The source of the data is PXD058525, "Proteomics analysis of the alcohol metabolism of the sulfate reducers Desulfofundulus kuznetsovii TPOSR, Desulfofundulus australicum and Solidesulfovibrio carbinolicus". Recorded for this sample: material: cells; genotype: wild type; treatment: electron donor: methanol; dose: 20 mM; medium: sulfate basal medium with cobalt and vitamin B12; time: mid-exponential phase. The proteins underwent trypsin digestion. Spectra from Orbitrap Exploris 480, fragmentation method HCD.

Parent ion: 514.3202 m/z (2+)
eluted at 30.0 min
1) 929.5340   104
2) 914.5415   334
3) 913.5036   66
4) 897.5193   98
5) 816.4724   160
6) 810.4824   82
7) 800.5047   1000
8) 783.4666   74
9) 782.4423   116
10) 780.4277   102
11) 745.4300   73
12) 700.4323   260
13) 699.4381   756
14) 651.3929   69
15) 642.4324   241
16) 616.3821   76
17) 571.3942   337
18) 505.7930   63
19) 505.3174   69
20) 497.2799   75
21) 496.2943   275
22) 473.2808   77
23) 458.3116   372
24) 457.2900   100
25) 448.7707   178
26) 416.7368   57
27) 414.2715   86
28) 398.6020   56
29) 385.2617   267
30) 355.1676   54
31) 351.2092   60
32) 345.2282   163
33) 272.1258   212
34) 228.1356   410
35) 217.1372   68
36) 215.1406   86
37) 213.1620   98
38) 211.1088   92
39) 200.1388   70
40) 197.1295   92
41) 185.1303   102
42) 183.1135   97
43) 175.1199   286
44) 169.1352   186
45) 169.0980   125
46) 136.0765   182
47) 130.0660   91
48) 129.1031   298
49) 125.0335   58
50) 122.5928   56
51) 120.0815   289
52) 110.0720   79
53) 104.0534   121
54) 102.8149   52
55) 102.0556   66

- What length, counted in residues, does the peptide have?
  Residues: 10.

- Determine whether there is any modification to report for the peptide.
  No reportable modification.

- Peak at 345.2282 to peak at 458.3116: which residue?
  With a residue mass of 113.0841, leucine or isoleucine (L/I) matches the gap of 113.0834.

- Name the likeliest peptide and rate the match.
  * LNTGAILGLR (99%)

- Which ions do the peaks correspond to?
  y1 = 175.12, int(AI) = 185.13, a2 = 200.14, b2-NH3 = 211.11, b2 = 228.14, y3 = 345.23, y9-H2O(2+) = 448.77, y4 = 458.31, precursor-H2O(2+) = 505.32, y5 = 571.39, y6 = 642.43, y8-NH3 = 783.47, y8 = 800.50, y9-NH3 = 897.52, y9 = 914.54

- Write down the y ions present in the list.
  y1, y3, y4, y5, y6, y8 and y9.

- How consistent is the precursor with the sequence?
  Theoretical m/z 514.3166; mass error +7.1 ppm.

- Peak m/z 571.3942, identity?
  mz=571.3942; ion=y5; description=the last 5 residues (ILGLR), charge 1+

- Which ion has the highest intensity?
  The annotation at m/z 800.5047 is y8, which stands for the last 8 residues (TGAILGLR), charge 1+.